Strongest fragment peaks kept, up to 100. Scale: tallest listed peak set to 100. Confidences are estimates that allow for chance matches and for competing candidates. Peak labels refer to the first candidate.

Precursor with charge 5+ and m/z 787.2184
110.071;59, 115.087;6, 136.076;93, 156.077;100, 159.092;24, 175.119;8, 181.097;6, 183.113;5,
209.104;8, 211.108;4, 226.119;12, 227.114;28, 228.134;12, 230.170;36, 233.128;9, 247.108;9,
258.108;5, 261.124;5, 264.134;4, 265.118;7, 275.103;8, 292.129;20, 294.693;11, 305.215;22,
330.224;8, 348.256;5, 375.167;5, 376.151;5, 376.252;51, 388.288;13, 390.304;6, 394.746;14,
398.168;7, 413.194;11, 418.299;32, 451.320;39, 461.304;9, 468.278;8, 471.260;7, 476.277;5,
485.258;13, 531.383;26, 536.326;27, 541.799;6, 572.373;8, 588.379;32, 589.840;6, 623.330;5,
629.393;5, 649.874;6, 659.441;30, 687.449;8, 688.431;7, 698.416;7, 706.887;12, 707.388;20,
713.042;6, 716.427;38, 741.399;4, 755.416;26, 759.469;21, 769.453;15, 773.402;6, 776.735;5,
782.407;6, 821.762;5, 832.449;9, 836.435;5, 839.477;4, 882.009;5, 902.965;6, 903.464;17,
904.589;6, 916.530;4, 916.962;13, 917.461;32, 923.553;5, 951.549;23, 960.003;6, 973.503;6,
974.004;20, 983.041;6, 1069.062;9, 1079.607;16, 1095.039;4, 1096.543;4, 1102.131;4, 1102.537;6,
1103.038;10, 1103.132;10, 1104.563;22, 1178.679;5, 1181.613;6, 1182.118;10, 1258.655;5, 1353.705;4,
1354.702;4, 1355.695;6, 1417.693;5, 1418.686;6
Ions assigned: 110.071 imm(H), 136.076 imm(Y), 294.693 y2^2, 305.215 whole tag, 390.304 a1, 398.168 internal PQGD, 418.299 b1, 451.320 y1, 531.383 b2, 588.379 y2, 659.441 b3, 687.449 y3, 713.042 y14^3, 821.762 y17^3, 882.009 y10^2, 923.553 a5, 951.549 b5, 983.041 y12^2, 1069.062 y14^2, 1079.607 b6, 1178.679 b7, 1181.613 y16^2, 1182.118 y16^2 isotope
ID: [+304.2071]-ILQEYQVQYTPQGDSDNGK[+304.2071]ENQTVHK[+304.2071] - confident, 99%
Elemental formula: C153[13C]21H274N40[15N]6O56; Error: +0.6 ppm; Intensity explained: 33%; Bonds covered: 14 of 25; From protein: Glutaminase kidney isoform, mitochondrial (GLS, O94925); Species: Homo sapiens; Order taken from the database: E4-Y5, Q8-Y9, P11-Q12, G13-D14, S15-D16, N17-T23

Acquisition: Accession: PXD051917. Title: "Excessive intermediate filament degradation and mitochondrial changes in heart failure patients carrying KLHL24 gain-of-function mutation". The sample under study is from Homo sapiens. Protein digestion was performed with trypsin. Instrument = Orbitrap Exploris 480; fragmentation = HCD.